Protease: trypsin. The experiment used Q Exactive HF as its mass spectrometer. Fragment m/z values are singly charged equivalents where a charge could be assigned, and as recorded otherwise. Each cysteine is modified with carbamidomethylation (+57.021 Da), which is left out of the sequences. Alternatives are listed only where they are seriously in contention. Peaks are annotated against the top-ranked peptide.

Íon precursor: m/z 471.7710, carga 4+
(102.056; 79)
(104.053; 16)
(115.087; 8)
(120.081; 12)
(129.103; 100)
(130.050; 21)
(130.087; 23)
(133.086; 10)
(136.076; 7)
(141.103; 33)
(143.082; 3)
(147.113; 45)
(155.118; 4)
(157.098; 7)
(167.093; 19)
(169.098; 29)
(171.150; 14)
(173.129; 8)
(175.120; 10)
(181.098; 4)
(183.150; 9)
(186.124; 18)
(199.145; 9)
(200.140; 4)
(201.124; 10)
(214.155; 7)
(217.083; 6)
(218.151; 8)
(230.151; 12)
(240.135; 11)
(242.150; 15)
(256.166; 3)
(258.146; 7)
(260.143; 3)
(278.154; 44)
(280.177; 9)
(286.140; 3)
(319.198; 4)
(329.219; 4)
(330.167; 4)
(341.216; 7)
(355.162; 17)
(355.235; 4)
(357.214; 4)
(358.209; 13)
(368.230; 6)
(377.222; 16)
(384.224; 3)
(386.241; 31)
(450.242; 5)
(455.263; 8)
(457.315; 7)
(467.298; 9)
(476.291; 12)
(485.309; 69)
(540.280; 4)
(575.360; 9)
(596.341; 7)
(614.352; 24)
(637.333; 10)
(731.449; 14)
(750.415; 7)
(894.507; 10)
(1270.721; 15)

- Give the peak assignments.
  147.11,y1+ +K
278.15,y2+ +M
377.22,y3+ +V
476.29,y4+ +V
575.36,y5+ +V
731.45,y7+ +GV
1270.72,y13+
230.15,b2+ +KT
329.22,b3+ +V
386.24,b4+ +G
485.31,b5+ +V
614.35,b6+ +E
129.10,y1-H2O+
130.09,y1-NH3+
260.14,y2-H2O+
368.23,b4-H2O+
467.30,b5-H2O+
596.34,b6-H2O+
457.32,a5+
240.14,internal PAA
256.17,internal VGV
258.15,internal TVG
286.14,internal GVE
355.16,internal PAAD
355.24,internal GVVV
357.21,internal TVGV
540.28,internal PAADGK
102.06,immonium E
104.05,immonium M

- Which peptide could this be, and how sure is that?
  KTVGVEPAADGKGVVVVMK
Match confidence: 0.99

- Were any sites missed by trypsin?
  After K1 and K12; 2 in total.

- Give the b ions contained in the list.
  b2, b3, b4, b5 and b6.

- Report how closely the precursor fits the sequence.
  The calculated m/z equals 471.7710; accordingly, the error equals -0.1 ppm.